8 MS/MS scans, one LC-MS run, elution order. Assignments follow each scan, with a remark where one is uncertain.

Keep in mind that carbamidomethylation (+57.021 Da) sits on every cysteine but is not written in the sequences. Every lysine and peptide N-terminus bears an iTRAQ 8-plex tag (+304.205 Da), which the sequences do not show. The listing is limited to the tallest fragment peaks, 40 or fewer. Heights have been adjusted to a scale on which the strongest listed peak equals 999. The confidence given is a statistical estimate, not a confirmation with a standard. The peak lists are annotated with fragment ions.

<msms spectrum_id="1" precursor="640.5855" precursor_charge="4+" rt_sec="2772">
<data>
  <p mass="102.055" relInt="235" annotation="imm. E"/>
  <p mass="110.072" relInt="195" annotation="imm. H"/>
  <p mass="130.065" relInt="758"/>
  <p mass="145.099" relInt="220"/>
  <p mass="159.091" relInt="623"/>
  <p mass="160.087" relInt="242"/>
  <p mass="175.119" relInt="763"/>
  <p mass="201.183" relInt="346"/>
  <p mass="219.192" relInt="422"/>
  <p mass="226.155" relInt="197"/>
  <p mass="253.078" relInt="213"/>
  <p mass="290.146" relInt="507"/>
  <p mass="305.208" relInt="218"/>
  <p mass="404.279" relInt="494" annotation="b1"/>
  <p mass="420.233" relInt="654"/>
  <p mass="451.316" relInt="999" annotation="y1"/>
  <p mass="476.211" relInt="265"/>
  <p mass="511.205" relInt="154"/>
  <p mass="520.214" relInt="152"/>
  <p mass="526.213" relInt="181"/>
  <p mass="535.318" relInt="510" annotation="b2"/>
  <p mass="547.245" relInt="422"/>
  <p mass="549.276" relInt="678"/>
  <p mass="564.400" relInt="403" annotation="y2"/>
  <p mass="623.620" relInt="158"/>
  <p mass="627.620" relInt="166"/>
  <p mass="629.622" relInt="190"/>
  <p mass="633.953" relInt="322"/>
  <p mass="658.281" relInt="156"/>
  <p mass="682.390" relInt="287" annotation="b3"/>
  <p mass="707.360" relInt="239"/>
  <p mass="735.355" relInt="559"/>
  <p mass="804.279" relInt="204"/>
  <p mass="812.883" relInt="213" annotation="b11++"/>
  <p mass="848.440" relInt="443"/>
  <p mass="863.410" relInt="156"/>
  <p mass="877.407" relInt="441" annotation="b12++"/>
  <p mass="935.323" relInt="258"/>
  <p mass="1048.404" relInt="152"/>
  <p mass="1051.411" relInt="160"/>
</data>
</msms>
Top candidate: VMFPYTAEHEDELELK (0.90)
Source protein: Putative SH3 domain-containing kinase-binding protein 1 isoform X2 (C7M84_023343, A0A423U473); Measured neutral mass: 2558.313 Da

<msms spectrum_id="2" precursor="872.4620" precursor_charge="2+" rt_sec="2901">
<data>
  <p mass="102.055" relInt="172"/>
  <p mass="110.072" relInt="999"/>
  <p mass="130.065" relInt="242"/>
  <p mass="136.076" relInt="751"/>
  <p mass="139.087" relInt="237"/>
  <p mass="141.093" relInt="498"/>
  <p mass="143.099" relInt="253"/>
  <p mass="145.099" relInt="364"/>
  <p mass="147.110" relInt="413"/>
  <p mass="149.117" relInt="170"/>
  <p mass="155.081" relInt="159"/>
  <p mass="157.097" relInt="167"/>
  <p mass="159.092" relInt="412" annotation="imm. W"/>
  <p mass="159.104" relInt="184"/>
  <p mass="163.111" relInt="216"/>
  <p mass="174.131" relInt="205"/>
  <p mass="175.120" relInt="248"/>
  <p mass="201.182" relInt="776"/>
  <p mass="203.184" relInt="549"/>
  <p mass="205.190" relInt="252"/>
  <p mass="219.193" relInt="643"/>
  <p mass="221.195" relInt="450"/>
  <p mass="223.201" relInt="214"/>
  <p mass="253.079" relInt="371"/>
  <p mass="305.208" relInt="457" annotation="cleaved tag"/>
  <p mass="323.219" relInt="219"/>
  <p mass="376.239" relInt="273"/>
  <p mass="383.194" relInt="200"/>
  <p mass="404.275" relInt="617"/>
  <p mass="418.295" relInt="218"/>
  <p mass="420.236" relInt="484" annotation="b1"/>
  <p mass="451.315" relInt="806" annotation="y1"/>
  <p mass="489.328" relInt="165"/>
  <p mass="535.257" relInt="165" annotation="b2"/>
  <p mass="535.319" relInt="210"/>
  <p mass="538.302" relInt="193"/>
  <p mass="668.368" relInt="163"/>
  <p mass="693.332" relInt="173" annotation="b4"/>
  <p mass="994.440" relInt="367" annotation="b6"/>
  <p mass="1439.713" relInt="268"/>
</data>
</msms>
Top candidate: DDSAWDWIK (0.99)
Source protein: Chloride channel protein (C7M84_001769, A0A3R7SX57); Measured neutral mass: 1742.909 Da

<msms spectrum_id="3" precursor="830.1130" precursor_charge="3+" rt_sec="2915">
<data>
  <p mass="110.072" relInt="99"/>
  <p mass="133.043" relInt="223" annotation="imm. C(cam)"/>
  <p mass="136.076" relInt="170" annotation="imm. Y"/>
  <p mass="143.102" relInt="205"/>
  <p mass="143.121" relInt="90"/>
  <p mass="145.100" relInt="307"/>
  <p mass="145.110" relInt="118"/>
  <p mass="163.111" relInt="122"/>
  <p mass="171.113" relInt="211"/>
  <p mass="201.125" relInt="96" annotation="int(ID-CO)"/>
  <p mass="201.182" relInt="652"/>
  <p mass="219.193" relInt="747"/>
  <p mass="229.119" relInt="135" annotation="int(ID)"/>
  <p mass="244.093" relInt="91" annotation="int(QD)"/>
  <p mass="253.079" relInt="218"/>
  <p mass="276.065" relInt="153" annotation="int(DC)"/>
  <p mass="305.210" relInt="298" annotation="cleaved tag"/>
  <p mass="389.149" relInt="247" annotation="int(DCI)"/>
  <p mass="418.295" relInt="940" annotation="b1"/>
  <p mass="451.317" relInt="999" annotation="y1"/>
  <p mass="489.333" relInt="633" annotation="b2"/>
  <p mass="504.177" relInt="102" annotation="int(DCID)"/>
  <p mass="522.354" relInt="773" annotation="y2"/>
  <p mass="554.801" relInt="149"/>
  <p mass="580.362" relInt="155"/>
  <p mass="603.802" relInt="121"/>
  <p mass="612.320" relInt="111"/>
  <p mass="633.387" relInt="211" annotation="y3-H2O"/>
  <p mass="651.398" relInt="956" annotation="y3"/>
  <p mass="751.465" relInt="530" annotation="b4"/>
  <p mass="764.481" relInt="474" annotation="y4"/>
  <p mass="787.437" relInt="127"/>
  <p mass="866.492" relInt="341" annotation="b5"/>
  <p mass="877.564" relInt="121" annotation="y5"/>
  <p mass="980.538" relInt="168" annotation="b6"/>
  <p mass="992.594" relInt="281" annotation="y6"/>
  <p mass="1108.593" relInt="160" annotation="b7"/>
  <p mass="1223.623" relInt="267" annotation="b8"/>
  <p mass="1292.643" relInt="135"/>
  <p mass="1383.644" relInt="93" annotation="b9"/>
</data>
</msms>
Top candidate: IAYVDNQDCIDLIEAK (0.99)
Source protein: Myosin heavy chain 95F (C7M84_004924, A0A3R7N3Q3); Measured neutral mass: 2487.317 Da

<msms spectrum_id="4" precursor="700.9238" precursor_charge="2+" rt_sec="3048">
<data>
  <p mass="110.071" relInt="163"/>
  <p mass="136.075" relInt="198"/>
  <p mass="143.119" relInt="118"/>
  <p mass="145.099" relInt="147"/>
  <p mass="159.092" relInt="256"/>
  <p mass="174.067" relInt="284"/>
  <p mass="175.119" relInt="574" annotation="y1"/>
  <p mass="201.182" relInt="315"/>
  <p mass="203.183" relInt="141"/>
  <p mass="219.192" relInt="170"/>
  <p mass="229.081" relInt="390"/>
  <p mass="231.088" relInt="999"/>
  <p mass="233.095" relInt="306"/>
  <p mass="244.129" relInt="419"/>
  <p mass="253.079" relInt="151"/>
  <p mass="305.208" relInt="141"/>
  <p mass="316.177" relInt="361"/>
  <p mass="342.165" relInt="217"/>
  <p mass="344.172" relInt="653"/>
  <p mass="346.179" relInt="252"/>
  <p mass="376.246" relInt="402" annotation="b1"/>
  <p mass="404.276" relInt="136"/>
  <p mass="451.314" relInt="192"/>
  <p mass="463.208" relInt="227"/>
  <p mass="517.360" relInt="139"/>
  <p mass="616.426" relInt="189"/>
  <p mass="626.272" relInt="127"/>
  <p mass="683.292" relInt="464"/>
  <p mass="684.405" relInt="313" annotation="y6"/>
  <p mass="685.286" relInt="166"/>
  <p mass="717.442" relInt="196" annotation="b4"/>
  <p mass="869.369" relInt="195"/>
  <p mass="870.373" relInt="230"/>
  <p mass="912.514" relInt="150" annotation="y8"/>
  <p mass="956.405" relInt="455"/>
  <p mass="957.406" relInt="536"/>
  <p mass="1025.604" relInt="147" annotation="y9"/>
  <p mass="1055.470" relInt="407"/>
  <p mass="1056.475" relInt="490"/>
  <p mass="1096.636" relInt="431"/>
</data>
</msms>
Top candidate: AIIDILGPER (0.90)
Source protein: Translational activator GCN1 (C7M84_016804, A0A423SM26); Measured neutral mass: 1399.833 Da

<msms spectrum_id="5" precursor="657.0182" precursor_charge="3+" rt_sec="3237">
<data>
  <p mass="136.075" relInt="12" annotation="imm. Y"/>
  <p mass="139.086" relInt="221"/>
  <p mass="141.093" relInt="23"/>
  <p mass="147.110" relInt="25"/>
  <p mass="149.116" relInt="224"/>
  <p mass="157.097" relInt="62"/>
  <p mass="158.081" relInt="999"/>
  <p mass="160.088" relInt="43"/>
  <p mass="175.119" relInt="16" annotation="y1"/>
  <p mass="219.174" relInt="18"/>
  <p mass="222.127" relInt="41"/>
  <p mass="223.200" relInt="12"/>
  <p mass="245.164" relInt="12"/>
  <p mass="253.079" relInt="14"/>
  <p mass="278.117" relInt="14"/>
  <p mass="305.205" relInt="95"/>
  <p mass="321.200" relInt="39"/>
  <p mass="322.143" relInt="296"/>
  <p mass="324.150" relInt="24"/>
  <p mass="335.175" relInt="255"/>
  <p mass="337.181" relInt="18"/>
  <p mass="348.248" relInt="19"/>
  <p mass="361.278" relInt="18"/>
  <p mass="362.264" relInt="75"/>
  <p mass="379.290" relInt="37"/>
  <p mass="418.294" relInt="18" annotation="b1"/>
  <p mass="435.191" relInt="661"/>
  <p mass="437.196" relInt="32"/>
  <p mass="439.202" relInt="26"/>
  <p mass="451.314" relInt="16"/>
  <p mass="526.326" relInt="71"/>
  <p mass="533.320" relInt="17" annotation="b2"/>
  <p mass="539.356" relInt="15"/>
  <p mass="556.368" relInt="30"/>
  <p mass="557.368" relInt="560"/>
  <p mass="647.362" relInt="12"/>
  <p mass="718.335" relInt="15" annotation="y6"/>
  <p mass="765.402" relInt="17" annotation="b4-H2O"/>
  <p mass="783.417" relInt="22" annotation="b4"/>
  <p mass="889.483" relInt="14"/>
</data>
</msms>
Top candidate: IDYSILELEEGEVR (0.90)
Source protein: Putative fat-like cadherin-related tumor suppressor-like isoform X7 (C7M84_025197, A0A423TYV5); Measured neutral mass: 1968.033 Da

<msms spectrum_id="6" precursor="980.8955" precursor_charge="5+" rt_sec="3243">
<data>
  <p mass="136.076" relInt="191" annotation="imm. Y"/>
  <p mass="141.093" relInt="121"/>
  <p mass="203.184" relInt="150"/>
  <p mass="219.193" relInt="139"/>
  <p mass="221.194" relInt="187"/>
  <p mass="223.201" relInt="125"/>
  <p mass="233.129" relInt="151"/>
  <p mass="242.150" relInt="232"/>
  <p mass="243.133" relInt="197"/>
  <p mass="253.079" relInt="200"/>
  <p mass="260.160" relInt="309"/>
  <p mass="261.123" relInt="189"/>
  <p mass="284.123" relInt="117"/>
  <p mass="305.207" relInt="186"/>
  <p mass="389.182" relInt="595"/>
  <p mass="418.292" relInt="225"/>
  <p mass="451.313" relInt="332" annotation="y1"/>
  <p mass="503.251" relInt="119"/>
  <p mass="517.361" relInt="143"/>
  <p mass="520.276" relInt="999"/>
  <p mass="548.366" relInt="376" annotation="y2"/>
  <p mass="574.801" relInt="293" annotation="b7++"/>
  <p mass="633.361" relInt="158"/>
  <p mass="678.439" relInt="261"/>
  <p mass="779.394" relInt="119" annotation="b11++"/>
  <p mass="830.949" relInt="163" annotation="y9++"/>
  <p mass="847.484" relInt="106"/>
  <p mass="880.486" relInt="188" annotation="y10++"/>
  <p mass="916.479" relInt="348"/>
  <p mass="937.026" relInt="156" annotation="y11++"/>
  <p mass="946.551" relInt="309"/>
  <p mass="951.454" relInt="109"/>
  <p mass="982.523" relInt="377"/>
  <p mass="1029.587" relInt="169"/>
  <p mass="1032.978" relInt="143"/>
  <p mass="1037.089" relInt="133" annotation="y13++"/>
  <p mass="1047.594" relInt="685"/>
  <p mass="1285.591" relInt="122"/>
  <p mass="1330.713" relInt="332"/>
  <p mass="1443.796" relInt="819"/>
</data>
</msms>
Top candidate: TSRPESWPPSQNGDGYFQGDGFLTVLVDSEEYGKPK (0.60); or none of these (0.40)
Measured neutral mass: 4899.441 Da

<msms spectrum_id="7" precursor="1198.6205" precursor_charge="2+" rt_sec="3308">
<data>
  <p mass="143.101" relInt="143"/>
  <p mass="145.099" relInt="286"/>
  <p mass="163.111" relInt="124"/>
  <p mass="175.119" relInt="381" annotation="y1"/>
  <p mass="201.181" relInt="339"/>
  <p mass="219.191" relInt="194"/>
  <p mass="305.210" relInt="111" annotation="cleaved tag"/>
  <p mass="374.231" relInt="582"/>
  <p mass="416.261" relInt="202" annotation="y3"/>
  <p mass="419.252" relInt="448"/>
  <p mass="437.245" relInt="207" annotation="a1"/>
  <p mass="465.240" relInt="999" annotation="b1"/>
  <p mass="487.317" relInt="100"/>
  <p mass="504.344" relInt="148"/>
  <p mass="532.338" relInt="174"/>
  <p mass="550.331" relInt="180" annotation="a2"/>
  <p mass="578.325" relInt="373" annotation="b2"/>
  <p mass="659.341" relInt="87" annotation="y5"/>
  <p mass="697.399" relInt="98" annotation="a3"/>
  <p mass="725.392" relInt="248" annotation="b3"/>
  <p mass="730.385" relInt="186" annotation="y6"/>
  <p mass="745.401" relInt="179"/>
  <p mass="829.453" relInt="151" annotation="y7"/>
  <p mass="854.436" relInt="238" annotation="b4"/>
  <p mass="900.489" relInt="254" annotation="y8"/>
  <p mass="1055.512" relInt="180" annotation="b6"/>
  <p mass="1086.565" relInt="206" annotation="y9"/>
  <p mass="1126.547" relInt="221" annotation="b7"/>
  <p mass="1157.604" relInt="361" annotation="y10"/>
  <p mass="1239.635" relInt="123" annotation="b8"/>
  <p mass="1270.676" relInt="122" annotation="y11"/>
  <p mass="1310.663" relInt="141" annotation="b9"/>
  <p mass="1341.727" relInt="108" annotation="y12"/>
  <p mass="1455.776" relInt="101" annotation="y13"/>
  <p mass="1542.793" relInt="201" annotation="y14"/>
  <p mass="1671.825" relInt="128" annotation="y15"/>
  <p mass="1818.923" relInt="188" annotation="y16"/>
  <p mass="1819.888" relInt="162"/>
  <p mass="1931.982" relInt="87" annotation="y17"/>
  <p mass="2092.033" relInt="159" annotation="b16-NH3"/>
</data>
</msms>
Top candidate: CIFESNAIAWAVANEQLR (0.99)
Source protein: Elongation factor 1-gamma (C7M84_022687, A0A3R7NDA8); Measured neutral mass: 2395.226 Da

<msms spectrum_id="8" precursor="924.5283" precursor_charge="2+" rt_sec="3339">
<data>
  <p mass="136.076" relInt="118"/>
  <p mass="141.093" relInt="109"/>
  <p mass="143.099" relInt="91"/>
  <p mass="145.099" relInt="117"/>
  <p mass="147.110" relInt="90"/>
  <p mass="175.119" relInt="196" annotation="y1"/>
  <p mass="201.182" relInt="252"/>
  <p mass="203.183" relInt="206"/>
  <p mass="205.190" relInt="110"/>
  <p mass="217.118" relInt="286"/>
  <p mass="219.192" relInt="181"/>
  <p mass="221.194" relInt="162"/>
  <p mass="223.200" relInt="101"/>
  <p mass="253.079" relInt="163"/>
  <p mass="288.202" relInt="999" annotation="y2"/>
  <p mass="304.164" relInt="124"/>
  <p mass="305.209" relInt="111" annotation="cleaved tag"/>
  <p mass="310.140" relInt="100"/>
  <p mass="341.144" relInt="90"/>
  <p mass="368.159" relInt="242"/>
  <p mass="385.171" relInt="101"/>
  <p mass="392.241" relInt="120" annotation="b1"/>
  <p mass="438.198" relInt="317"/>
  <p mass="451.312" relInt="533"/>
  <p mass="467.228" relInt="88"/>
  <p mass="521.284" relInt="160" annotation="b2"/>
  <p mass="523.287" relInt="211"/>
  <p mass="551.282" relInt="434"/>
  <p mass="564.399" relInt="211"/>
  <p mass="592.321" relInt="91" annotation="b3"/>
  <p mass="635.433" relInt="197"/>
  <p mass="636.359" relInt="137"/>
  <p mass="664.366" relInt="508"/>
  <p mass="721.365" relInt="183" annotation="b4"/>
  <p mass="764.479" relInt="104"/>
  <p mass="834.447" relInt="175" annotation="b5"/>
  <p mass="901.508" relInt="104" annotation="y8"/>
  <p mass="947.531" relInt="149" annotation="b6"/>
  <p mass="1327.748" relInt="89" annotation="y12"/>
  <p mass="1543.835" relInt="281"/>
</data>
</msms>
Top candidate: SEAELILNTVADIR (0.99)
Source protein: Uncharacterized protein (C7M84_009639, A0A423T686); Measured neutral mass: 1847.042 Da

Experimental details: The specimen is from Penaeus vannamei. The sample: material: hepatopancreas; treatment: white spot syndrome virus infection; time: 12 h post infection. For digestion, trypsin was used. The experiment used Q Exactive HF as its mass spectrometer.